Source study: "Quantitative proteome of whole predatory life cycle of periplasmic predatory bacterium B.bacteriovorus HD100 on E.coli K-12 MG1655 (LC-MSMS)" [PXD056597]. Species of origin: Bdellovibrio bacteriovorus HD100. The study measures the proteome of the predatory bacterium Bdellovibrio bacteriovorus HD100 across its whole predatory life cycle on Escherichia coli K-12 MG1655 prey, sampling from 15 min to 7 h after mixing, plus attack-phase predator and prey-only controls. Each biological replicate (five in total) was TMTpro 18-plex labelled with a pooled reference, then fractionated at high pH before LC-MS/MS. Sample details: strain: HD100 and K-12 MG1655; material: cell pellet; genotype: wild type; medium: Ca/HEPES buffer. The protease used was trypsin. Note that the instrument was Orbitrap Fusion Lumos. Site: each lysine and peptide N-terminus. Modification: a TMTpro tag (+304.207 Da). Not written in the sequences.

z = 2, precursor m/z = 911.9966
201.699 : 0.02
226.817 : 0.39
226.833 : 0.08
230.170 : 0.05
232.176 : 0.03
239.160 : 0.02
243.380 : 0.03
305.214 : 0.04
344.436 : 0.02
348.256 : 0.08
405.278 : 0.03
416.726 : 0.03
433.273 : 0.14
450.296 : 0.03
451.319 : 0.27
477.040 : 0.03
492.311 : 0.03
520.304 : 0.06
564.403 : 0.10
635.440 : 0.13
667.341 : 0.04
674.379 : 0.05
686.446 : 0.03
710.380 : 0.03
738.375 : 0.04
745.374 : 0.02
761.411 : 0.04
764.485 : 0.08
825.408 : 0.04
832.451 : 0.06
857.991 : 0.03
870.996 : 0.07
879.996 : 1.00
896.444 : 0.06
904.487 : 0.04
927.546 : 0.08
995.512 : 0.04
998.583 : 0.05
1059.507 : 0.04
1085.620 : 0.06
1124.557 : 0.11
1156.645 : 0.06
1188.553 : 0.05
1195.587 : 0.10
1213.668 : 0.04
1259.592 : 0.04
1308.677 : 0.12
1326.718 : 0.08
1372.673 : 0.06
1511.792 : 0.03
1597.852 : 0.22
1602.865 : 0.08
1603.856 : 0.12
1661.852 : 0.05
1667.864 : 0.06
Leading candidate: QSM(ox)ASAYEAIK (high, 99%)
Calculated monoisotopic mass: 1821.9792 Da; Error: -0.3 ppm; Explained intensity: 66%; Bonds covered: 10 of 10; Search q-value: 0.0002
Matched peaks: 451.319 is y1, 564.403 is y2, 635.440 is y3, 764.485 is y4, 927.546 is y5, 998.583 is y6, 1085.620 is y7, 1156.645 is y8, 433.273 is b1, 520.304 is b2, 667.341 is b3, 738.375 is b4, 825.408 is b5, 896.444 is b6, 1059.507 is b7, 1188.553 is b8, 1259.592 is b9, 1372.673 is b10, 1326.718 is y10-CH4SO, 674.379 is b4-CH4SO, 761.411 is b5-CH4SO, 832.451 is b6-CH4SO, 995.512 is b7-CH4SO, 1124.557 is b8-CH4SO, 1195.587 is b9-CH4SO, 1308.677 is b10-CH4SO, 405.278 is a1, 492.311 is a2, 710.380 is a4, 879.996 is parent-CH4SO++, 305.214 is cleaved tag